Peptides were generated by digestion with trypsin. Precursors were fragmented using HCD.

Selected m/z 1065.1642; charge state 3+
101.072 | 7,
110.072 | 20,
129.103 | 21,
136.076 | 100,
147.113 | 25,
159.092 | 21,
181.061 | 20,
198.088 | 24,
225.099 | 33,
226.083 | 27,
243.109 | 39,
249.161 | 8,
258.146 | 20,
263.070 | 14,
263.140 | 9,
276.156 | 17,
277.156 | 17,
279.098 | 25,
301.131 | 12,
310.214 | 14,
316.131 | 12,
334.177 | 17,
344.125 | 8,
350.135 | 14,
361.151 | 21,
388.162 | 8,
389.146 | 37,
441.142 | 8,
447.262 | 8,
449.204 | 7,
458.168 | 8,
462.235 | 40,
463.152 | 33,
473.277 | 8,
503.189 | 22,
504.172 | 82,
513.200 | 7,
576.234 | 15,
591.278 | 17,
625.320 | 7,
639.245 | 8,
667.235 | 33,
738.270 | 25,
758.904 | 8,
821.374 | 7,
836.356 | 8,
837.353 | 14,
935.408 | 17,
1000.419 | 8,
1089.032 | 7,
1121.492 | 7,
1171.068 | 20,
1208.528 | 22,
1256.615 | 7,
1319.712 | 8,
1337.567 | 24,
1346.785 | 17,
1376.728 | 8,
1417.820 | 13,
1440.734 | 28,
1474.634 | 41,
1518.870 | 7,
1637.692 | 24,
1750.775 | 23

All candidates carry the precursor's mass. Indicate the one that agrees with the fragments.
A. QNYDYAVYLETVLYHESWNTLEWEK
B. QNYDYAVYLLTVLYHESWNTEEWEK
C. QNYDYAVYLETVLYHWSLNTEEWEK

Answer: B (QNYDYAVYLLTVLYHESWNTEEWEK).

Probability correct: 0.99
Identified fragments: 101.072: a1; 110.072: imm. H; 129.103: y1-18; 136.076: imm. Y; 147.113: y1; 159.092: imm. W; 225.099: b2-18; 226.083: b2-17; 243.109: b2; 249.161: int YL-28; 258.146: y2-18; 263.140: int VY; 276.156: y2; 277.156: int YL; 279.098: int YD; 301.131: int YH; 316.131: int EW; 334.177: int YAV; 350.135: int DYA; 388.162: b3-18; 389.146: b3-17; 447.262: int AVYL; 449.204: int DYAV; 462.235: y3; 503.189: b4-18; 504.172: b4-17; 513.200: int YDYA; 591.278: y4; 667.235: b5-17; 738.270: b6-17; 821.374: y6; 836.356: b7-18; 935.408: y7; 1089.032: y17^2; 1121.492: y8; 1208.528: y9; 1337.567: y10; 1474.634: y11; 1637.692: y12; 1750.775: y13